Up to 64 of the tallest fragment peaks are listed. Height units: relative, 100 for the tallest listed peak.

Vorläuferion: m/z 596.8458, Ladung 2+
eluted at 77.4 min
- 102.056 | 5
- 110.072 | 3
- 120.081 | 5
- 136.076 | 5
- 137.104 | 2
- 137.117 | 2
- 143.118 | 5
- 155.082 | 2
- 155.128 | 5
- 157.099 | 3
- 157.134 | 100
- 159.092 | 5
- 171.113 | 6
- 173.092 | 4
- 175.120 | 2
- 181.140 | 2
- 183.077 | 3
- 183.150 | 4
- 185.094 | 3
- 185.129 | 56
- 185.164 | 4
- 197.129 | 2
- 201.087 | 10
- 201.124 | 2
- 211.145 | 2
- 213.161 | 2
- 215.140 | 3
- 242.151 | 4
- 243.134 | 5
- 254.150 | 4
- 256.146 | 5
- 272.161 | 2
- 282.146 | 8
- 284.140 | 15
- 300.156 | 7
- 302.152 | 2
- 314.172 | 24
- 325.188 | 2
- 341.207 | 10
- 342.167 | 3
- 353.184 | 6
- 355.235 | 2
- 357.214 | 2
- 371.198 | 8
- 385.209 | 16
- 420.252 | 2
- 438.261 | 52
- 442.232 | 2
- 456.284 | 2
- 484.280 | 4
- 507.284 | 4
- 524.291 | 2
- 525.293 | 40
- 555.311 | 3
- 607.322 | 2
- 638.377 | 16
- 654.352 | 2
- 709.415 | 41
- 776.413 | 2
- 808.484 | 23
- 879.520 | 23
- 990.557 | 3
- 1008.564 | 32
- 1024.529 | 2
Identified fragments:
y1: 155.128
y2: 341.207
y3: 438.261
y4: 525.293
y5: 638.377
y6: 709.415
y7: 808.484
y8: 879.520
y9: 1008.564
b2: 185.129
b3: 314.172
b4: 385.209
b5: 484.280
b6: 555.311
y1-H2O: 137.117
y3-H2O: 420.252
y4-H2O: 507.284
y9-H2O: 990.557
a2: 157.134
a4: 357.214
a5: 456.284
internal-AV-CO: 143.118
internal-SP-CO: 157.099
internal-AV: 171.113
internal-EA-CO: 173.092
internal-EA-H2O: 183.077
internal-SP: 185.094
internal-EA: 201.087
internal-IS: 201.124
internal-IE-CO: 215.140
internal-AVA: 242.151
internal-IE: 243.134
internal-AIS-H2O: 254.150
internal-PW-CO: 256.146
internal-AIS: 272.161
internal-EAV-H2O: 282.146
internal-PW: 284.140
internal-EAV: 300.156
internal-AVAI: 355.235
E immonium: 102.056
W immonium: 159.092
Possible sequences:
* AIEAVAISPWK(+8.01) | 99%
Mods: a heavy SILAC label on K11
Theoretical neutral mass: 1191.6743 Da
Precursor error: +2.3 ppm
Matched intensity: 90%
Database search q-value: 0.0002
Species: Homo sapiens
Measured neutral mass: 1191.677 Da

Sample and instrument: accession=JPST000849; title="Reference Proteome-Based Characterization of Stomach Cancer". The sample was obtained from Homo sapiens. Experimental condition: strain: SNU-16; material: cells; health: stomach cancer; fraction: fraction 6. Cleaved with trypsin. Which instrument and fragmentation? Q Exactive and HCD.